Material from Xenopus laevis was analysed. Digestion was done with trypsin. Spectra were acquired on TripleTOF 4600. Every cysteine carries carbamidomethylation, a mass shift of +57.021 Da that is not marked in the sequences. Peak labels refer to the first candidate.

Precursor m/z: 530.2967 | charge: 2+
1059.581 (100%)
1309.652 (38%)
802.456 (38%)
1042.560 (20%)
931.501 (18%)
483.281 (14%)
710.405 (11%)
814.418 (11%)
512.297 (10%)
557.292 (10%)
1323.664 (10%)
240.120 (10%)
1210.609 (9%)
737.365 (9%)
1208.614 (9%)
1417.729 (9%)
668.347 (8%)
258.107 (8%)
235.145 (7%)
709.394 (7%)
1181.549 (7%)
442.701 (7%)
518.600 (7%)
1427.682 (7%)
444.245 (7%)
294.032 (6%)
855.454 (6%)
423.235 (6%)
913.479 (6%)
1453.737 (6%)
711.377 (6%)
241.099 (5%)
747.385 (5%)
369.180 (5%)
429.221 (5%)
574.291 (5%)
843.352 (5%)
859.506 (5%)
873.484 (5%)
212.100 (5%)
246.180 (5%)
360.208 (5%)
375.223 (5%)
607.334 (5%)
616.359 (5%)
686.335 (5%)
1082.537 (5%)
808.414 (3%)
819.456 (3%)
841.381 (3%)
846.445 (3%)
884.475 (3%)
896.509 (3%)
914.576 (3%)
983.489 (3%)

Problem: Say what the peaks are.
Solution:
* 246.180 = y(2) +VK
* 375.223 = y(3) +E
* 616.359 = y(5) +LQ
* 802.456 = y(6) +W
* 931.501 = y(7) +E
* 814.418 = b(6)
* 913.479 = b(7) +V
* 668.347 = b(5)-NH3
* 1059.581 = precursor

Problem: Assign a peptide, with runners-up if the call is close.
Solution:
* KEWLQEVK [0.98]

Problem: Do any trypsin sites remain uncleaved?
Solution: Number missed: 1, directly after K1.

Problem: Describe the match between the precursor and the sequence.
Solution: Theoretical m/z 530.2953; mass error +2.6 ppm.

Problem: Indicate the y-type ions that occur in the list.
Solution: y2, y3, y5, y6 and y7.

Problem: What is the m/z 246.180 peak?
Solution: The peak at m/z 246.180 comes from y(2), that is, the last 2 residues (VK), charge 1+.